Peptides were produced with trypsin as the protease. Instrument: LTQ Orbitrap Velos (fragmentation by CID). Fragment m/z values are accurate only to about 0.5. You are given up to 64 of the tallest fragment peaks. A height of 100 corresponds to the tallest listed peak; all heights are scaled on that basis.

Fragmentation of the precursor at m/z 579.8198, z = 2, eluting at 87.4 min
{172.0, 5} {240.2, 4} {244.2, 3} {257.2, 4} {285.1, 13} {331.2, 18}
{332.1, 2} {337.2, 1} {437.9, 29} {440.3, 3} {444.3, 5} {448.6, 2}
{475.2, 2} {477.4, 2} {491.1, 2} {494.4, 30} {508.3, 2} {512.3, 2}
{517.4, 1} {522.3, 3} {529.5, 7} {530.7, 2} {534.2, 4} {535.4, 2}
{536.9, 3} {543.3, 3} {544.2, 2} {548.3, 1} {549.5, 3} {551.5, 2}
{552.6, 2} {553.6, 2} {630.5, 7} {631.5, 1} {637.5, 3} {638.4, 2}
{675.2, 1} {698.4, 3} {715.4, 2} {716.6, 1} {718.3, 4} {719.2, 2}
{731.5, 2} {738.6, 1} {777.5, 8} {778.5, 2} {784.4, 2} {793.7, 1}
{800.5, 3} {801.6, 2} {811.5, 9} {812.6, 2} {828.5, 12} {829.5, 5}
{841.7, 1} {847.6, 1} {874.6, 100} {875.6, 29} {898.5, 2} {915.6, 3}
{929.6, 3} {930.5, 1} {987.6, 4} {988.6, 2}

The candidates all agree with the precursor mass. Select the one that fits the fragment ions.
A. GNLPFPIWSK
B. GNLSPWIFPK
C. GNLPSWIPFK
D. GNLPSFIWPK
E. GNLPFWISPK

E

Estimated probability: 0.99
Peak identities: {"244.2": "y2", "331.2": "y3", "444.3": "y4", "630.5": "y5", "777.5": "y6", "874.6": "y7", "437.9": "y7 2+", "987.6": "y8", "494.4": "y8 2+", "551.5": "y9 2+", "172.0": "b2", "285.1": "b3", "715.4": "b6", "828.5": "b7", "915.6": "b8", "698.4": "b6-NH3", "811.5": "b7-NH3", "898.5": "b8-NH3", "257.2": "a3", "800.5": "a7", "631.5": "y5 isotope", "716.6": "b6 isotope", "778.5": "y6 isotope", "812.6": "b7-NH3 isotope", "829.5": "b7 isotope", "875.6": "y7 isotope", "988.6": "y8 isotope"}